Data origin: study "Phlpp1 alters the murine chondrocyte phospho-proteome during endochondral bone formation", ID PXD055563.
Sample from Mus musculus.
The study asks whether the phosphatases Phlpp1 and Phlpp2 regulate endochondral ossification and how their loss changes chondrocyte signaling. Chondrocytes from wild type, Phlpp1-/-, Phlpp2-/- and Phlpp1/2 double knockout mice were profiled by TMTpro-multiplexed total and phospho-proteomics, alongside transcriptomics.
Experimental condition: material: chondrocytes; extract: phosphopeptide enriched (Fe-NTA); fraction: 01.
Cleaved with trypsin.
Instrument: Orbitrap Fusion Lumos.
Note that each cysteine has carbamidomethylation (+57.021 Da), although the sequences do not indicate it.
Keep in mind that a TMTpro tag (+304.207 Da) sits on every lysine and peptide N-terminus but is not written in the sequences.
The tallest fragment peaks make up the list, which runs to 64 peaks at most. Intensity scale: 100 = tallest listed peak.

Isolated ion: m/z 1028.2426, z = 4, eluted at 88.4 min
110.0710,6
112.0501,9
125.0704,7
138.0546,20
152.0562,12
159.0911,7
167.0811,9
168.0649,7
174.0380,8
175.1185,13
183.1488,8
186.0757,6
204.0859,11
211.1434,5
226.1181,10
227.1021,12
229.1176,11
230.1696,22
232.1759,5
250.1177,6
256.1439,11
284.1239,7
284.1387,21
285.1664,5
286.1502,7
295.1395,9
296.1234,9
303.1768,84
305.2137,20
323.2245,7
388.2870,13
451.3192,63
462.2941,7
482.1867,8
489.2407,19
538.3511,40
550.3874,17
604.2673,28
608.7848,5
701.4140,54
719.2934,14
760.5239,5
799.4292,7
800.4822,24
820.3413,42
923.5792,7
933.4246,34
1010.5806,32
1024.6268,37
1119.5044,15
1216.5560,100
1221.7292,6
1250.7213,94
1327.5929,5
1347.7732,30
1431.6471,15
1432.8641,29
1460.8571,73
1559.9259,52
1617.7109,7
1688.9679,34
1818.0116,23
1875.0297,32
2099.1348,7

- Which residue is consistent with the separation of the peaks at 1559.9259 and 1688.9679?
  Difference 129.0420, in line with glutamate (E) (residue mass 129.0426).

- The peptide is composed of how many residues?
  It contains 31 residues.

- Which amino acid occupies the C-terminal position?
  Arginine, symbol R.

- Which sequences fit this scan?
  GKETPEPLVEEGPQS[+79.9663]PEGESQPWLTDDADQR (secure, 99%)

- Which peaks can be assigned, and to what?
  {"159.0911": "W immonium", "175.1185": "y(1)", "183.1488": "internal PL-CO", "211.1434": "internal PL", "226.1181": "internal PQ", "227.1021": "internal PE", "229.1176": "internal VE", "256.1439": "internal PW-CO", "284.1239": "internal EGP", "284.1387": "internal PW", "285.1664": "y(2)-H2O", "286.1502": "y(2)-NH3", "303.1768": "y(2)", "305.2137": "tag ion", "462.2941": "b(3)++", "489.2407": "y(4)", "604.2673": "y(5)", "608.7848": "y(10)++", "719.2934": "y(6)", "820.3413": "y(7)", "923.5792": "b(3)", "933.4246": "y(8)", "1024.6268": "b(4)", "1119.5044": "y(9)", "1216.5560": "y(10)", "1250.7213": "b(6)", "1327.5929": "y(11)-NH3", "1347.7732": "b(7)", "1431.6471": "y(12)", "1432.8641": "a(8)", "1460.8571": "b(8)", "1559.9259": "b(9)", "1617.7109": "y(14)", "1688.9679": "b(10)", "1818.0116": "b(11)", "1875.0297": "b(12)"}

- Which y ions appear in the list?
  y1, y2, y4, y5, y6, y7, y8, y9, y10, y12 and y14.

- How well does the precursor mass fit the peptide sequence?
  That is an error of +0.3 ppm, since the calculated m/z is 1028.2423.

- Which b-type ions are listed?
  b3, b4, b6, b7, b8, b9, b10, b11 and b12.